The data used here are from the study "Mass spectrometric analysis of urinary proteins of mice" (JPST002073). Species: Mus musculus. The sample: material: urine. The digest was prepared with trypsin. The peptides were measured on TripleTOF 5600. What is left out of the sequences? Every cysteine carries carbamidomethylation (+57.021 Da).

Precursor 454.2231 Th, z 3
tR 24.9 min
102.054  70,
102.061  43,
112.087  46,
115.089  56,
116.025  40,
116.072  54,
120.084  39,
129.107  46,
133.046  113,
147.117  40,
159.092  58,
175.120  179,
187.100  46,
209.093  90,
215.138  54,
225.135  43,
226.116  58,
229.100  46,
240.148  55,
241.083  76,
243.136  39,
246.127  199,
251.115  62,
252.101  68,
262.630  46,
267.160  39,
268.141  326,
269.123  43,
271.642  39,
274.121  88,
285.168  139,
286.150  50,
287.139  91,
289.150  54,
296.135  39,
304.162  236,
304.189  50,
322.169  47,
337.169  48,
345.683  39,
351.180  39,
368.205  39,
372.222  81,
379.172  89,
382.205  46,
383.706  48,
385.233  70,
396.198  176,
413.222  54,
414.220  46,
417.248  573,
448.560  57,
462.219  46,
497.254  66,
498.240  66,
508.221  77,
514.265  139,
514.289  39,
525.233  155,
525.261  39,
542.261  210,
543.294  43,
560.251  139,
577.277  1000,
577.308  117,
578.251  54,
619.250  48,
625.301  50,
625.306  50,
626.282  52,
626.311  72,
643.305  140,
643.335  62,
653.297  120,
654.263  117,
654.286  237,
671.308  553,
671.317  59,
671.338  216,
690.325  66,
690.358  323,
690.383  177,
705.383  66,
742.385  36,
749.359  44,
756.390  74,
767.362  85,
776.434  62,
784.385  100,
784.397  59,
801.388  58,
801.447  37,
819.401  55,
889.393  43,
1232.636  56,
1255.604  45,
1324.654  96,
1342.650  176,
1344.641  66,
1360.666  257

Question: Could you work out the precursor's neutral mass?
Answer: 1359.647 Da, i.e. (m/z − 1.00728) × 3.

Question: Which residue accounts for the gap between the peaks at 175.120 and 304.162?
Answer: The difference is 129.042, which corresponds to glutamate (E), residue mass 129.043.

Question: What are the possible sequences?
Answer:
  QRQEELCLER (prob. 0.99)

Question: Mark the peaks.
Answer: {"y1": 175.120, "y2": 304.162, "y3": 417.248, "y4": 577.277, "y5": 690.358, "y5++": 345.683, "y6": 819.401, "b2": 285.168, "b3": 413.222, "b4": 542.261, "b4++": 271.642, "b5": 671.308, "b6": 784.397, "y2-H2O": 286.150, "y2-NH3": 287.139, "y4-NH3": 560.251, "y5-NH3++": 337.169, "y6-H2O": 801.388, "b2-H2O": 267.160, "b2-NH3": 268.141, "b3-NH3": 396.198, "b4-NH3": 525.233, "b4-H2O++": 262.630, "b5-H2O": 653.297, "b5-NH3": 654.286, "b6-NH3": 767.362, "a3": 385.233, "prec": 1360.666, "internal EL-CO": 215.138, "internal EL": 243.136, "internal LC-CO": 246.127, "internal LC": 274.121, "imm E": 102.054, "imm R-NH3": 112.087}

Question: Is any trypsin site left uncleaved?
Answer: The enzyme failed to cut after R2, giving a count of 1.

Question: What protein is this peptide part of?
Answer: Retinol-binding protein 4 (Rbp4, Q00724), residues 172 to 181.